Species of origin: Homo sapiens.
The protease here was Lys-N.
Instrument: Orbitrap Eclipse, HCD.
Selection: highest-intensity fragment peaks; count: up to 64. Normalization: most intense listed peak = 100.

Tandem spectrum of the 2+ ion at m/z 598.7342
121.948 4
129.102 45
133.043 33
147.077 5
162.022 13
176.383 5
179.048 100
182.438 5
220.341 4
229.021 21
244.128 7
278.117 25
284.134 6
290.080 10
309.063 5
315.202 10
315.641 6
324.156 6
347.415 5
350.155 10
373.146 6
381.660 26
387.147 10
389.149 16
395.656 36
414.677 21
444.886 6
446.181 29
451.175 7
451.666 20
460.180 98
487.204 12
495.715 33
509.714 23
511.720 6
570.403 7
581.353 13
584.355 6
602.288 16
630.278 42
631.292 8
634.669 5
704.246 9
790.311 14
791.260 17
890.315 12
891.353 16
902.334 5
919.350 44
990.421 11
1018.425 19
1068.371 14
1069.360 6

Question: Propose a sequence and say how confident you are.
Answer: KGC(+57.02)FHC(+57.02)EVC(+57.02)
ID confidence: 0.99

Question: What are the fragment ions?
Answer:
  179.048 y1
  278.117 y2
  704.246 y5
  1068.371 y8
  630.278 b5
  315.641 b5(2+)
  790.311 b6
  395.656 b6(2+)
  919.350 b7
  460.180 b7(2+)
  1018.425 b8
  509.714 b8(2+)
  389.149 y3-H2O
  387.147 b6-NH3(2+)
  902.334 b7-NH3
  451.175 b7-H2O(2+)
  451.666 b7-NH3(2+)
  602.288 a5
  891.353 a7
  990.421 a8
  290.080 internal C(+57.02)E
  133.043 imm C(cam)

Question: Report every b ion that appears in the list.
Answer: b5, b6, b7 and b8.

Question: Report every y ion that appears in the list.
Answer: y1, y2, y5 and y8.

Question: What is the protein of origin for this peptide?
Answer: Isoform 2 of Nebulette (NEBL, O76041-2), residues 27 to 35.